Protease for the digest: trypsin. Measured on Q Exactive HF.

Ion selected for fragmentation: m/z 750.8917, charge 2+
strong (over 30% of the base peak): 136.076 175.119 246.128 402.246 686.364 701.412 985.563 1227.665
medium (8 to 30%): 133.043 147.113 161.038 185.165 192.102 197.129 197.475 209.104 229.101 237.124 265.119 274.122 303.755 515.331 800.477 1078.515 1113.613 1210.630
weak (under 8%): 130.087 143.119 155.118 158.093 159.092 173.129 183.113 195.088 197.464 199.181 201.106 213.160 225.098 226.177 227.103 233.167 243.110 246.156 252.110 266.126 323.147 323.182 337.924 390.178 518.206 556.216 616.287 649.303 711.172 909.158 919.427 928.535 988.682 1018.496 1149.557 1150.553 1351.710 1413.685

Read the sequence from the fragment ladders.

Since the precursor at m/z 750.8917 has charge 2+, its neutral mass is 1499.769 Da.

We read the y series from the C-terminus, starting from water plus a proton (19.018):
y1 175.119: +156.101 = R
y? 402.246: +227.127 = perhaps A + R, or L/I + N, or Q + V (order unknown)
y? 515.331: +113.085 = L/I
y? 701.412: +186.081 = W
y? 800.477: +99.065 = V
y? 928.535: +128.058 = Q
y? 985.563: +57.028 = G
y? 1113.613: +128.050 = Q
y? 1227.665: +114.052 = N
Going from the last y ion to the whole peptide (MH+): 273.11 = perhaps C(+57.02) + L/I, or S + W (order unknown)

Combined: [273.11 Da]NQGQVWL[227.127 Da]R. These steps give only the mass of each gap. Each L may be isoleucine.

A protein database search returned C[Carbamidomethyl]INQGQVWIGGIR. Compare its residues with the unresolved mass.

C[Carbamidomethyl]I accounts for the 273.11 gap (calc. 273.115).
GGI accounts for the 227.127 gap (calc. 227.127).
Calculated mass 1499.767 Da; observed 1499.769 Da.

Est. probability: 99%
Fragment assignments:
133.04,a1
158.09,y1-NH3
159.09,immonium W
175.12,y1
243.11,internal-NQ
246.13,a2
274.12,b2
402.25,y4
515.33,y5
556.22,b5-NH3
701.41,y6
800.48,y7
928.54,y8
985.56,y9
1113.61,y10
1210.63,y11-NH3
1227.67,y11